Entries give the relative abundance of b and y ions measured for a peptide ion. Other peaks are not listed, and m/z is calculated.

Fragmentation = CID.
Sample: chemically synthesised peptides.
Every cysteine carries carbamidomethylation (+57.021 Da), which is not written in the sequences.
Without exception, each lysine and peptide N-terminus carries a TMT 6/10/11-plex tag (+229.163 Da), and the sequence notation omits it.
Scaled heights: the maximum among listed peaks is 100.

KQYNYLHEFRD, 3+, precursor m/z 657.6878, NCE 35
290.146 ... 2 = y2+
294.218 ... 6 = b1++
352.162 ... 5 = y5++
358.247 ... 11 = b2++
408.704 ... 2 = y6++
437.214 ... 52 = y3+
439.779 ... 5 = b3++
496.800 ... 22 = b4++
547.257 ... 3 = y8++
566.257 ... 11 = y4+
578.332 ... 25 = b5++
587.428 ... 12 = b1+
628.788 ... 8 = y9++
634.874 ... 58 = b6++
703.316 ... 58 = y5+
715.487 ... 3 = b2+
767.925 ... 100 = b8++
816.400 ... 9 = y6+
841.459 ... 12 = b9++
878.550 ... 8 = b3+
919.509 ... 2 = b10++
979.463 ... 5 = y7+
992.593 ... 3 = b4+
1093.506 ... 5 = y8+
1155.656 ... 5 = b5+
1256.569 ... 3 = y9+
1268.740 ... 6 = b6+

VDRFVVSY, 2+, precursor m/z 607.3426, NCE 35
182.081 ... 6 = y1+
269.113 ... 18 = y2+
329.239 ... 7 = b1+
368.182 ... 2 = y3+
374.221 ... 12 = b4++
423.755 ... 28 = b5++
443.227 ... 4 = y7++
444.266 ... 46 = b2+
467.250 ... 6 = y4+
473.290 ... 57 = b6++
516.806 ... 100 = b7++
600.367 ... 7 = b3+
747.435 ... 2 = b4+
770.420 ... 30 = y6+
846.503 ... 15 = b5+
885.446 ... 14 = y7+
945.572 ... 24 = b6+
1032.604 ... 5 = b7+

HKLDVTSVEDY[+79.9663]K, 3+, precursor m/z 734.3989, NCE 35
362.747 ... 6 = b2++
367.229 ... 3 = b1+
376.276 ... 17 = y1+
419.289 ... 4 = b3++
432.191 ... 1 = y4++
476.803 ... 100 = b4++
481.725 ... 2 = y5++
525.241 ... 7 = y6++
526.337 ... 14 = b5++
575.765 ... 2 = y7++
576.861 ... 9 = b6++
619.305 ... 36 = y2+
620.377 ... 28 = b7++
625.299 ... 3 = y8++
669.911 ... 44 = b8++
682.813 ... 8 = y9++
791.946 ... 51 = b10++
837.571 ... 2 = b3+
863.375 ... 4 = y4+
913.461 ... 4 = b11++
917.984 ... 8 = y11++
952.598 ... 4 = b4+
962.443 ... 9 = y5+
1049.475 ... 9 = y6+
1051.666 ... 3 = b5+
1150.523 ... 5 = y7+
1152.714 ... 3 = b6+
1239.746 ... 2 = b7+
1249.591 ... 18 = y8+
1477.703 ... 1 = y10+
1582.884 ... 1 = b10+

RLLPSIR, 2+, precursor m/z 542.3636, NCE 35
175.119 ... 51 = y1+
288.203 ... 8 = y2+
293.190 ... 2 = y5++
355.250 ... 5 = b4++
375.235 ... 2 = y3+
386.271 ... 48 = b1+
398.766 ... 23 = b5++
455.308 ... 80 = b6++
472.288 ... 33 = y4+
499.355 ... 26 = b2+
585.372 ... 26 = y5+
612.439 ... 30 = b3+
698.456 ... 100 = y6+
709.492 ... 3 = b4+
796.524 ... 23 = b5+
909.608 ... 89 = b6+

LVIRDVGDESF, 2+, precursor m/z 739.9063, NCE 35
253.118 ... 2 = y2+
343.254 ... 10 = b1+
413.771 ... 21 = b5++
442.323 ... 10 = b2+
463.305 ... 3 = b6++
491.816 ... 7 = b7++
519.249 ... 1 = y9++
549.329 ... 100 = b8++
554.209 ... 2 = y5+
555.407 ... 7 = b3+
613.851 ... 45 = b9++
653.278 ... 12 = y6+
657.367 ... 30 = b10++
711.508 ... 5 = b4+
826.535 ... 13 = b5+
924.406 ... 4 = y8+
925.603 ... 4 = b6+
982.625 ... 1 = b7+
1037.490 ... 7 = y9+
1097.652 ... 3 = b8+
1136.558 ... 12 = y10+
1226.694 ... 3 = b9+

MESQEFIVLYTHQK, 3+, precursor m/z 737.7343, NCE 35
321.200 ... 19 = y3++
361.211 ... 6 = b1+
371.724 ... 14 = y4++
376.276 ... 69 = y1+
453.256 ... 19 = y5++
490.253 ... 15 = b2+
504.334 ... 94 = y2+
509.798 ... 26 = y6++
559.332 ... 17 = y7++
577.285 ... 15 = b3+
615.874 ... 6 = y8++
641.393 ... 100 = y3+
689.408 ... 15 = y9++
705.344 ... 62 = b4+
742.441 ... 10 = y4+
753.930 ... 3 = y10++
817.959 ... 5 = y11++
834.386 ... 72 = b5+
854.434 ... 13 = b12++
861.475 ... 16 = y12++
905.504 ... 85 = y5+
918.464 ... 50 = b13++
925.996 ... 13 = y13++
981.455 ... 85 = b6+
1018.588 ... 43 = y6+
1094.539 ... 52 = b7+
1117.657 ... 16 = y7+
1193.607 ... 50 = b8+
1230.741 ... 3 = y8+
1306.691 ... 20 = b9+
1377.809 ... 1 = y9+
1469.755 ... 6 = b10+
1570.802 ... 5 = b11+

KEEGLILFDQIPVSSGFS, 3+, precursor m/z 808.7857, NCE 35
484.204 ... 2 = y5+
564.855 ... 3 = b6++
587.428 ... 1 = b1+
621.397 ... 6 = b7++
680.325 ... 29 = y7+
694.931 ... 11 = b8++
752.445 ... 18 = b9++
793.409 ... 2 = y8+
816.474 ... 3 = b10++
873.016 ... 100 = b11++
902.535 ... 2 = b4+
971.077 ... 20 = b13++
1014.593 ... 4 = b14++
1036.495 ... 3 = y10+
1058.109 ... 2 = b15++
1086.620 ... 10 = b16++

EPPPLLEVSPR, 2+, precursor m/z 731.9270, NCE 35
359.213 ... 51 = b1+
456.266 ... 7 = b2+
458.272 ... 13 = y4+
504.298 ... 14 = y9++
553.318 ... 27 = b3+
587.315 ... 2 = y5+
700.399 ... 4 = y6+
763.455 ... 4 = b5+
876.539 ... 2 = b6+
910.536 ... 7 = y8+
1005.582 ... 10 = b7+
1007.588 ... 6 = y9+
1104.650 ... 100 = b8+
1191.682 ... 3 = b9+

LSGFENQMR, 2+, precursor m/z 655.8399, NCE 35
306.159 ... 3 = y2+
343.254 ... 36 = b1+
412.690 ... 3 = y6++
430.286 ... 22 = b2+
434.218 ... 5 = y3+
487.308 ... 20 = b3+
548.261 ... 64 = y4+
634.376 ... 60 = b4+
677.304 ... 7 = y5+
763.419 ... 88 = b5+
824.372 ... 9 = y6+
877.462 ... 25 = b6+
881.393 ... 33 = y7+
968.425 ... 100 = y8+
1005.520 ... 41 = b7+
1136.561 ... 31 = b8+

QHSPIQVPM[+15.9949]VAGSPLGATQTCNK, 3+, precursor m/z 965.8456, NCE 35
358.229 ... 2 = b1+
376.276 ... 8 = y1+
460.761 ... 7 = b6++
490.319 ... 5 = y2+
490.755 ... 1 = y6++
495.288 ... 4 = b2+
510.295 ... 6 = b7++
554.785 ... 4 = y8++
558.822 ... 4 = b8++
582.320 ... 6 = b3+
611.327 ... 3 = y9++
632.339 ... 12 = b9++
650.349 ... 10 = y3+
659.853 ... 30 = y10++
679.372 ... 2 = b4+
681.874 ... 26 = b10++
703.369 ... 6 = y11++
717.392 ... 29 = b11++
731.880 ... 3 = y12++
745.903 ... 9 = b12++
751.397 ... 21 = y4+
767.398 ... 4 = y13++
789.419 ... 28 = b13++
792.457 ... 7 = b5+
816.932 ... 5 = y14++
837.945 ... 5 = b14++
879.456 ... 13 = y5+
890.450 ... 5 = y15++
894.487 ... 15 = b15++
920.515 ... 12 = b6+
922.998 ... 26 = b16++
938.977 ... 100 = y16++
980.503 ... 20 = y6+
988.511 ... 6 = y17++
1009.041 ... 10 = b18++
1019.584 ... 68 = b7+
1051.540 ... 11 = y7+
1052.540 ... 5 = y18++
1073.070 ... 15 = b19++
1108.562 ... 17 = y8+
1109.082 ... 9 = y19++
1116.636 ... 4 = b8+
1123.594 ... 9 = b20++
1157.609 ... 6 = y20++
1201.125 ... 1 = y21++
1203.609 ... 4 = b21++
1221.646 ... 5 = y9+
1260.630 ... 9 = b22++
1263.672 ... 3 = b9+
1269.654 ... 2 = y22++
1318.699 ... 40 = y10+
1362.740 ... 5 = b10+
1405.731 ... 6 = y11+
1433.777 ... 6 = b11+
1462.752 ... 16 = y12+
1490.799 ... 4 = b12+
1533.789 ... 5 = y13+
1577.831 ... 8 = b13+
1876.946 ... 2 = y16+

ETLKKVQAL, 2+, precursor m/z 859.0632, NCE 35
331.198 ... 1 = y3+
359.213 ... 4 = b1+
460.260 ... 3 = b2+
465.805 ... 1 = b4++
573.345 ... 5 = b3+
629.437 ... 3 = y7++
644.434 ... 31 = b5++
679.960 ... 29 = y8++
693.968 ... 51 = b6++
757.997 ... 100 = b7++
787.524 ... 9 = y5+
793.516 ... 42 = b8++
930.602 ... 8 = b4+
1144.782 ... 5 = y6+
1257.866 ... 4 = y7+
1287.860 ... 1 = b5+
1358.914 ... 9 = y8+
1386.929 ... 1 = b6+

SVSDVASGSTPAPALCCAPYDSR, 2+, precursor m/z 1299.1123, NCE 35
377.178 ... 8 = y3+
416.271 ... 4 = b2+
503.303 ... 27 = b3+
540.241 ... 2 = y4+
618.330 ... 92 = b4+
637.294 ... 23 = y5+
690.805 ... 6 = y12++
708.331 ... 10 = y6+
717.398 ... 33 = b5+
739.332 ... 4 = y13++
788.435 ... 35 = b6+
789.856 ... 15 = y14++
833.372 ... 4 = y15++
861.882 ... 2 = y16++
868.362 ... 19 = y7+
875.467 ... 23 = b7+
905.398 ... 12 = y17++
932.489 ... 17 = b8+
940.917 ... 6 = y18++
990.451 ... 4 = y19++
1019.521 ... 38 = b9+
1028.392 ... 33 = y8+
1047.965 ... 8 = y20++
1091.481 ... 8 = y21++
1120.568 ... 48 = b10+
1141.015 ... 4 = y22++
1141.476 ... 27 = y9+
1212.514 ... 17 = y10+
1217.621 ... 21 = b11+
1288.658 ... 4 = b12+
1309.566 ... 38 = y11+
1380.604 ... 12 = y12+
1385.711 ... 2 = b13+
1456.748 ... 19 = b14+
1477.656 ... 100 = y13+
1569.832 ... 12 = b15+
1578.704 ... 23 = y14+
1665.736 ... 10 = y15+
1722.757 ... 15 = y16+
1729.863 ... 10 = b16+
1809.789 ... 29 = y17+
1880.827 ... 29 = y18+
1889.893 ... 6 = b17+
1960.931 ... 17 = b18+
1979.895 ... 27 = y19+

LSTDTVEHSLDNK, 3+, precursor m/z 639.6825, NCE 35
343.254 ... 4 = b1+
359.718 ... 1 = y4++
376.276 ... 18 = y1+
403.234 ... 1 = y5++
430.286 ... 3 = b2+
471.764 ... 42 = y6++
490.319 ... 83 = y2+
531.334 ... 3 = b3+
536.285 ... 14 = y7++
556.793 ... 81 = b8++
585.819 ... 6 = y8++
600.309 ... 90 = b9++
605.346 ... 79 = y3+
646.361 ... 42 = b4+
656.851 ... 9 = b10++
714.364 ... 61 = b11++
718.430 ... 68 = y4+
744.381 ... 2 = y11++
747.409 ... 21 = b5+
787.897 ... 16 = y12++
805.462 ... 100 = y5+
846.477 ... 34 = b6+
942.521 ... 13 = y6+
975.520 ... 92 = b7+
1071.563 ... 4 = y7+
1112.578 ... 3 = b8+